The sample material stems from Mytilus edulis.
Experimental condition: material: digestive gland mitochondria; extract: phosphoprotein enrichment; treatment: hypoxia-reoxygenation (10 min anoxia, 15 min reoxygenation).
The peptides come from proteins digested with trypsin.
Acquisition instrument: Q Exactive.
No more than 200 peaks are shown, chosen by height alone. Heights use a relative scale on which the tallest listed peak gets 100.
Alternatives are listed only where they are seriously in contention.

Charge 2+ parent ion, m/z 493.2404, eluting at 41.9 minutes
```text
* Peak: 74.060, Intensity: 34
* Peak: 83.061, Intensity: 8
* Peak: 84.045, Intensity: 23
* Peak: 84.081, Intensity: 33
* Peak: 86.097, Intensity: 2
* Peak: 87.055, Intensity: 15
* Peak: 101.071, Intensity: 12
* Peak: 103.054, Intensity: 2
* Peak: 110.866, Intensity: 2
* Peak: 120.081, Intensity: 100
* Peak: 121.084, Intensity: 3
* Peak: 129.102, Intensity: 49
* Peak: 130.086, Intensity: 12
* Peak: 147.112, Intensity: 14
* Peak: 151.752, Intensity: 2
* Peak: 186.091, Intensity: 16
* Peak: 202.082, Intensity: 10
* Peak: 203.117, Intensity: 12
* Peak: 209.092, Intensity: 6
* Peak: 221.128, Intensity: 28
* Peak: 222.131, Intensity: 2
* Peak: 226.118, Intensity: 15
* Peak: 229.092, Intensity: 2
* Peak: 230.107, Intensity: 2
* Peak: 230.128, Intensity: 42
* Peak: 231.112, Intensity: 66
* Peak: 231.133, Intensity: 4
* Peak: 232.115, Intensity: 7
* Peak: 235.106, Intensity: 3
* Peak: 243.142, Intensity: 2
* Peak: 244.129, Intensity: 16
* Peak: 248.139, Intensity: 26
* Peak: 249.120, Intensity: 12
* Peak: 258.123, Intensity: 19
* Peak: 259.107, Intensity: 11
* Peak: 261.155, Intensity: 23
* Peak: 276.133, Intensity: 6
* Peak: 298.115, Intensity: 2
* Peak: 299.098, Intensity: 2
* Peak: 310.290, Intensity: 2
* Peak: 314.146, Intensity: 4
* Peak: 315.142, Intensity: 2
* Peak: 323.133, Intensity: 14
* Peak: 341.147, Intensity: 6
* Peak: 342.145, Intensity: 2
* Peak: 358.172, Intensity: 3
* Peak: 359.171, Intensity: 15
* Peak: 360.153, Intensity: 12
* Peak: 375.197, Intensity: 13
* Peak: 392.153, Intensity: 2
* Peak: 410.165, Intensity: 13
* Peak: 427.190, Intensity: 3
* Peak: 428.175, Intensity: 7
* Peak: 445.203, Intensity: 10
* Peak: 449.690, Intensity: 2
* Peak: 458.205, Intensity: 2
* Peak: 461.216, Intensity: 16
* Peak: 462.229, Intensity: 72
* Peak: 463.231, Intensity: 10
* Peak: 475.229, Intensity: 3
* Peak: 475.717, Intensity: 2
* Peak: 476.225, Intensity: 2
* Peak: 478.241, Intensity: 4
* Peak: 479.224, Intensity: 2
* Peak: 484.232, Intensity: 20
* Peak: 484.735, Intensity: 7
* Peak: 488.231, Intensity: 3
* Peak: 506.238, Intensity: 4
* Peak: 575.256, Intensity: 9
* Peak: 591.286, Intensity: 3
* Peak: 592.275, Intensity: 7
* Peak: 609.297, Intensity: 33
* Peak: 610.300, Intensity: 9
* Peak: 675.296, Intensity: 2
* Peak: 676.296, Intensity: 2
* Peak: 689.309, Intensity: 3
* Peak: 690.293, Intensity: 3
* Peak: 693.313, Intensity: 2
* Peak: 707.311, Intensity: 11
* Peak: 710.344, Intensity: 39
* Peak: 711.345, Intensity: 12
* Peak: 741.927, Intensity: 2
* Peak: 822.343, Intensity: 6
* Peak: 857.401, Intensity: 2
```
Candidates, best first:
  QFTFSNNK | very strong, 99%
Formula: C44H64N12O14
Calculated monoisotopic mass: 984.4665 Da
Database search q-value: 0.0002
Protein: Glucosidase II subunit alpha (MEDL_10364, A0A8S3QER1)
Residues: 823-830
Organism: Mytilus edulis
Measured neutral mass: 984.466 Da
Stretches of unproven order: Q1-F2
Matched peaks:
y1	147.112
y2	261.155
y3	375.197
y4	462.229
y5	609.297
y6	710.344
b2	276.133
y1-H2O	129.102
y1-NH3	130.086
y2-H2O	243.142
y2-NH3	244.129
y3-NH3	358.172
y4-NH3	445.203
y5-H2O	591.286
y5-NH3	592.275
y6-NH3	693.313
b2-H2O	258.123
b2-NH3	259.107
b3-H2O	359.171
b3-NH3	360.153
b4-H2O	506.238
b6-H2O	707.311
b7-NH3	822.343
a1	101.071
a2	248.139
prec-H2O++	484.232
SN internal	202.082
FT-CO internal	221.128
NN internal	229.092
FT-H2O internal	231.112
FS internal	235.106
FT internal	249.120
immonium T	74.060
immonium Q-NH3	84.045
immonium K-NH3	84.081
immonium N	87.055
immonium F	120.081
immonium F iso1	121.084
FT-CO internal iso1	222.131
FT-H2O internal iso1	232.115
y4 iso1	463.231
prec-H2O++ iso1	484.735
y5 iso1	610.300
y6 iso1	711.345